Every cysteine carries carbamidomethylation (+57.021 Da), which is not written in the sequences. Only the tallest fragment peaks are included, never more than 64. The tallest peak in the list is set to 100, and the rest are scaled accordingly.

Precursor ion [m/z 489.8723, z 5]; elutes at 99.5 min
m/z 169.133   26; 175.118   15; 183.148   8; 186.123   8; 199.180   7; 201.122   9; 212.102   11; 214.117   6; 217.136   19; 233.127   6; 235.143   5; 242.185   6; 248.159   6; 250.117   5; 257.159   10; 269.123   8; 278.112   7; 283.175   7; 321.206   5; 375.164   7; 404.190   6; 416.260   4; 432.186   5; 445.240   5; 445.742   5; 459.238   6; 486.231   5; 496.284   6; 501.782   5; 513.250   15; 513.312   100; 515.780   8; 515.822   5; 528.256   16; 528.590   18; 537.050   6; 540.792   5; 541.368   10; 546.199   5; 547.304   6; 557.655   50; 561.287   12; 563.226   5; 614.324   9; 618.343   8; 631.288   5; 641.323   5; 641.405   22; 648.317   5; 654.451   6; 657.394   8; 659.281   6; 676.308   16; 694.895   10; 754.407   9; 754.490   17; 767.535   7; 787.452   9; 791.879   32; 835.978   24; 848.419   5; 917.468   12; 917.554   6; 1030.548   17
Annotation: 175.118 y1; 416.260 y3; 513.312 y4; 257.159 y4 2+; 641.405 y5; 321.206 y5 2+; 754.490 y6; 917.554 y7; 515.822 y8 2+; 694.895 y11 2+; 787.452 y13 2+; 835.978 y14 2+; 557.655 y14 3+; 513.250 b5; 676.308 b6; 496.284 y4-NH3; 659.281 b6-NH3; 217.136 a2; 648.317 a6; 186.123 int. GK; 212.102 int. PN; 242.185 int. LK; 250.117 int. NY-CO; 269.123 int. GPN; 278.112 int. NY; 283.175 int. PGK; 375.164 int. PNY; 432.186 int. GPNY; 641.323 int. PGKKDD
Peptide: IMGPNYVPGKKDDLYLKPIQR, near certain, 99%
Mods: none; Theoretical neutral mass: 2444.3250 Da; Precursor mass error: +0.1 ppm

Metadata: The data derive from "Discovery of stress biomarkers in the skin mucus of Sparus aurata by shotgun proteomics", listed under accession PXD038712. Sample from Sparus aurata. Proteins were cut into peptides with trypsin. Analysis was carried out on Q Exactive.